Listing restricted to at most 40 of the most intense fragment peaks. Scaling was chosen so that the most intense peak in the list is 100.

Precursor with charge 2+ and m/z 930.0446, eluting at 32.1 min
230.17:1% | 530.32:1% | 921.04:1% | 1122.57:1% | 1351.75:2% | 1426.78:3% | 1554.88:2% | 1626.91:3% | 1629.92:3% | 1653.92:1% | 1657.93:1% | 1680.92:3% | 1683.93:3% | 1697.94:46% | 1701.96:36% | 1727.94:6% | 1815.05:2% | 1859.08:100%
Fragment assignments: 921.04 precursor-H2O 2+ | 1122.57 y7 | 1351.75 b6 | 1859.08 precursor
Assignment: (tmtpro)-K(tmtpro)YTQAEGK(tmtpro) and a sodium ion in place of a proton (+21.982 Da), position not fixed by the fragments (tentative)
Observed mass: 1858.075 Da

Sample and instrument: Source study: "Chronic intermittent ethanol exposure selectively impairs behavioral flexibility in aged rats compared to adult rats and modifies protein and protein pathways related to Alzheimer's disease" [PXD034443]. The origin of the sample is Rattus norvegicus. Digest: trypsin. Instrument = Q Exactive HF.